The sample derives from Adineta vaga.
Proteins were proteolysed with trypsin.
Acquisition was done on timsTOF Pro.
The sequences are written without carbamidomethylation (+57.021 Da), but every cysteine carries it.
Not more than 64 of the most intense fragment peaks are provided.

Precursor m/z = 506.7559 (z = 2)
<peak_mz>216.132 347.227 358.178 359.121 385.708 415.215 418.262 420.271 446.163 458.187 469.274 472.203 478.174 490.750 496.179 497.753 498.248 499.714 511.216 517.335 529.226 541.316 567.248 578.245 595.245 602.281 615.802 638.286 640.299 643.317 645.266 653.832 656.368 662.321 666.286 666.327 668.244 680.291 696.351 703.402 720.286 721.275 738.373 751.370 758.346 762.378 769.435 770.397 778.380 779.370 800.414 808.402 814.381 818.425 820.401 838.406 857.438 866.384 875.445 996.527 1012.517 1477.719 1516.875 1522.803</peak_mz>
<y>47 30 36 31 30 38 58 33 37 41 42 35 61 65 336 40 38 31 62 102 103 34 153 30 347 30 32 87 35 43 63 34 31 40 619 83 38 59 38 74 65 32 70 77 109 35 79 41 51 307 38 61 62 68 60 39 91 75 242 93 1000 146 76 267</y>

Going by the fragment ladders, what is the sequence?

The precursor at m/z 506.7559 with charge 2+ has a neutral mass of 1011.497 Da.

y ions: C-terminus first, starting mass water plus a proton (19.018):
y 347.227: +328.209 = a stretch of undetermined residues
y 418.262: +71.035 = A
y 517.335: +99.073 = V
y 703.402: +186.067 = possibly W, or A + D, or E + G (order not shown)
y 818.425: +115.023 = D
y 875.445: +57.020 = G
The last y ion falls 137.06 short of MH+, which corresponds to H

We read the b series from the N-terminus, starting from a proton (1.007):
b 496.179: +495.172 = a stretch of undetermined residues
b 595.245: +99.066 = V
b 666.286: +71.041 = A
b 779.370: +113.084 = L/I
What remains between the final b ion and the whole peptide (MH+, less water)? 215.12 = possibly K + S (order not shown)

From these steps alone: HGD<gap 186.067>VAL<gap 215.12>. Mass does not tell L from I, so L stands for either.

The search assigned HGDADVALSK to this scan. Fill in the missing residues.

186.067 Da is AD, whose residues add up to 186.064.
215.12 Da is SK, whose residues add up to 215.127.
Calculated mass 1011.499 Da; observed 1011.497 Da.

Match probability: 99%
Assignments:
mz,ion
216.132,y(2)-H2O
347.227,y(3)
359.121,GDAD internal
418.262,y(4)
478.174,b(5)-H2O
496.179,b(5)
497.753,prec-H2O++
498.248,prec-NH3++
517.335,y(5)
567.248,a(6)
595.245,b(6)
638.286,a(7)
666.286,b(7)
703.402,y(7)
751.370,a(8)
779.370,b(8)
800.414,y(8)-H2O
818.425,y(8)
857.438,y(9)-H2O
875.445,y(9)